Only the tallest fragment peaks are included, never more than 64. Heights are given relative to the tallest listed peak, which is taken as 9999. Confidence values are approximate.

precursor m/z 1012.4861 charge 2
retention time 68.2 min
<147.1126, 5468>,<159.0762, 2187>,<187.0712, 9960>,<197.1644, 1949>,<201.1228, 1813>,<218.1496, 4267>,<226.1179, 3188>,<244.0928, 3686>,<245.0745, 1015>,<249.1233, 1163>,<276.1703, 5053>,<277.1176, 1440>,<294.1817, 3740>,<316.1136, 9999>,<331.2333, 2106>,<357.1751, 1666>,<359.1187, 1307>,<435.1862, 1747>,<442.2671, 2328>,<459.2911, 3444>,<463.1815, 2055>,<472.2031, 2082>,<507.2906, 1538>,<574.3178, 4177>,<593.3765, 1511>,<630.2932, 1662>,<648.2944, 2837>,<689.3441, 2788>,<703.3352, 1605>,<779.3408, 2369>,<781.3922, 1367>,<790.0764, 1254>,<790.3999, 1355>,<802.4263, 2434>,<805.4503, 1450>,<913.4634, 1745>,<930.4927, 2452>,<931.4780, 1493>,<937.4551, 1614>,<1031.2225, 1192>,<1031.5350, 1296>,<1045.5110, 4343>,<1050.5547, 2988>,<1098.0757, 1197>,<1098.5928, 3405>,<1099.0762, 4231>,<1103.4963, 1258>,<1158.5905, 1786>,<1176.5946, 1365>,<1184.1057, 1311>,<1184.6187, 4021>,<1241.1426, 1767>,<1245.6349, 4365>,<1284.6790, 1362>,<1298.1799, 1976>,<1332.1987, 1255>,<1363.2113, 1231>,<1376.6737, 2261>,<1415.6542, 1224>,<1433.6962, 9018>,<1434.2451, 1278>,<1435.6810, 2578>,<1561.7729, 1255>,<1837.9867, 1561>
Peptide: unassigned

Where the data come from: Source organism: Hyphomicrobium sp. MC8b. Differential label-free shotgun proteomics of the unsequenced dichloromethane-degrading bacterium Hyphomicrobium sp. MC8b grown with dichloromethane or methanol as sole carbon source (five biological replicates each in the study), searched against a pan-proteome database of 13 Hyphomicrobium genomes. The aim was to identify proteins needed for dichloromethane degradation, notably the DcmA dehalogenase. Recorded for this sample: strain: MC8b; material: cells; medium: mineral minimal medium; time: exponential phase; genome: PRJEB40967. Proteins were subjected to digestion with trypsin. Spectrometer: Q Exactive HF.